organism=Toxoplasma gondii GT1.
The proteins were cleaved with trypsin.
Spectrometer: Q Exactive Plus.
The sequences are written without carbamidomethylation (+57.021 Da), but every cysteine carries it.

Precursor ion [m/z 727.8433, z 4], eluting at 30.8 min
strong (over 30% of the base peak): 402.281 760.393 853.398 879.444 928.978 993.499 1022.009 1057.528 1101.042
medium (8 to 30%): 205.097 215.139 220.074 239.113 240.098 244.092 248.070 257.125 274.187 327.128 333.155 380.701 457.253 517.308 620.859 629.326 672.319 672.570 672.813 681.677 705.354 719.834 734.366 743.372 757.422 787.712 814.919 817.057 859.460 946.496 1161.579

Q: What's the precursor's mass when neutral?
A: 2907.344 Da = 4 × (m/z − 1.00728).

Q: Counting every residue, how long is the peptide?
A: 27 residues.

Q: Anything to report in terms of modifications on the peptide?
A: Negative.

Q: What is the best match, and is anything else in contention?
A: GFQQSCSAGEVEVRPDGSASVNEDVRK (0.99)

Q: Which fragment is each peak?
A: b2 = 205.097, int(SC-CO) = 220.074, int(NE) = 244.092, int(SC) = 248.070, int(QQ) = 257.125, b3 = 333.155, y6 2+ = 380.701, y3 = 402.281, y4 = 517.308, y5-NH3 = 629.326, y19 3+ = 681.677, y20 3+ = 705.354, y21 3+ = 734.366, y6-NH3 = 743.372, y6 = 760.393, y22 3+ = 787.712, y15 2+ = 814.919, y7 = 859.460, y16 2+ = 879.444, y17 2+ = 928.978, y8 = 946.496, y18 2+ = 993.499, y19 2+ = 1022.009, y20 2+ = 1057.528, y21 2+ = 1101.042, y11 = 1161.579

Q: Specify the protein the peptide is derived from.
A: Nucleoside-triphosphatase 1 (NTP3, Q27893), residues 360 to 386; number of other genes with the same peptide: 3.

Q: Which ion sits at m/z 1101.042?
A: Peak at m/z 1101.042, assigned y21 2+: the last 21 residues (SAGEVEVRPDGSASVNEDVRK), charge 2+.

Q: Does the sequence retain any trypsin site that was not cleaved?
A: The peptide has 1, after R26.

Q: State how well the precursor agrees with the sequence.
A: Calculated m/z: 727.8427; error: +0.8 ppm.